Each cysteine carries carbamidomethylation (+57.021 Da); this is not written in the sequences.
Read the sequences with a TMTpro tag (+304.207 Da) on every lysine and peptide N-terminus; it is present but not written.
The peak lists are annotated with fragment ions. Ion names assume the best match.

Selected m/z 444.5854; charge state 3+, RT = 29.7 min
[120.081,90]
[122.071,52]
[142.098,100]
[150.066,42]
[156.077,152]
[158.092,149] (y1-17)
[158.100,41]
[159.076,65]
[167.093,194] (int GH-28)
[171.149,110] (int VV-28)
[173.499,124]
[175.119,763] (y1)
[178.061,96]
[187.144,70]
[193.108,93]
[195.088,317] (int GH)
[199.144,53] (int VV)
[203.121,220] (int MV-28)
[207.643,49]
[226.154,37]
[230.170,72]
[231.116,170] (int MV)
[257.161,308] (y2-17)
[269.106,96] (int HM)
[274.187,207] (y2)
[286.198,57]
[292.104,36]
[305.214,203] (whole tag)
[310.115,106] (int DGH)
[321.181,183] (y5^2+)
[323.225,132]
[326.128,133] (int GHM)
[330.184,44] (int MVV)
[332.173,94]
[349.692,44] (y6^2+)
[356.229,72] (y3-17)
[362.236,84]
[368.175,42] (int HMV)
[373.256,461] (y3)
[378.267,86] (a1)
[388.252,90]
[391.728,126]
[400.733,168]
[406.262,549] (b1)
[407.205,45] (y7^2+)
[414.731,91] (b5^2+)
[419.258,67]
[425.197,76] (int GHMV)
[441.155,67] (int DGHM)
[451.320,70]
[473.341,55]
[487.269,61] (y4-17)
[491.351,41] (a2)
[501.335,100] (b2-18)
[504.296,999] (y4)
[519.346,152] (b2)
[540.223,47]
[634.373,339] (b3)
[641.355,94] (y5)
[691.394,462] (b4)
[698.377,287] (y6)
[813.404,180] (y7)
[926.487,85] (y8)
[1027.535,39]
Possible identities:
1. TLDGHMVVR | high
Chemical formula: C51[13C]7H99N15[15N]2O16S
Calculated monoisotopic mass: 1330.7352 Da
Error: -0.6 ppm
Matched intensity: 78%
Bond coverage: 8 of 8
Source protein: Neural cell adhesion molecule 1 (Ncam1, P13596)
Protein's organism: Rattus norvegicus
Order taken from the database: none

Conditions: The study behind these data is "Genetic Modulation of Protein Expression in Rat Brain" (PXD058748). In terms of species, the sample is from Rattus norvegicus. Sample details: material: whole brain. The peptides result from digestion with trypsin. Acquisition: HCD on Orbitrap Fusion.